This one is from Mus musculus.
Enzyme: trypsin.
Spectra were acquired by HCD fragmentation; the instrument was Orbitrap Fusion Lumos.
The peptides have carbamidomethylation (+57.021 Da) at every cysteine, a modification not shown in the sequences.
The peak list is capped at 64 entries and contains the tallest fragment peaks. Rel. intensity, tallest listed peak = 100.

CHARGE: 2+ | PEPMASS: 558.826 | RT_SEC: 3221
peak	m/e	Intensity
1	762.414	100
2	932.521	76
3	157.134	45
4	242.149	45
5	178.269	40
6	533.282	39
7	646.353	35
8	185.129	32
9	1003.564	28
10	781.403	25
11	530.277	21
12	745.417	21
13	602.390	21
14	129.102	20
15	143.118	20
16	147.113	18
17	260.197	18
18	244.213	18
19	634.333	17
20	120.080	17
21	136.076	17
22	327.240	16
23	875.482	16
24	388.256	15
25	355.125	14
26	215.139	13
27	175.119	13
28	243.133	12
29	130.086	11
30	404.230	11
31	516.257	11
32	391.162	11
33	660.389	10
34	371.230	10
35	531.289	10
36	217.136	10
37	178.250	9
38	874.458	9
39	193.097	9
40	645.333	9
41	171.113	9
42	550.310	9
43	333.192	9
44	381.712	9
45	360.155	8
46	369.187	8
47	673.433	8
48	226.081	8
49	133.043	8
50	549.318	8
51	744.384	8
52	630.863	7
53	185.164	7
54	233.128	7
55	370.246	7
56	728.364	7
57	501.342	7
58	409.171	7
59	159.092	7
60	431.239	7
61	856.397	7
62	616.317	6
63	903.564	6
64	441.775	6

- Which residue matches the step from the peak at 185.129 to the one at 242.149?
  The peaks are 57.020 apart, matching glycine (G) with residue mass 57.021.

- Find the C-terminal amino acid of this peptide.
  Lysine [K].

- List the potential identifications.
  #1 LAGICTIQLK (prob. 99%)

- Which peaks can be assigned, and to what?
  129.10: y1-H2O
130.09: y1-NH3
133.04: immonium C(cam)
143.12: int GI-CO
147.11: y1
157.13: a2
171.11: int GI
185.13: b2
215.14: int TI
242.15: b3
260.20: y2
370.25: y3-H2O
371.23: y3-NH3
381.71: y6^2
388.26: y3
501.34: y4
550.31: p-NH3^2
602.39: y5
616.32: b6
762.41: y6
932.52: y8
1003.56: y9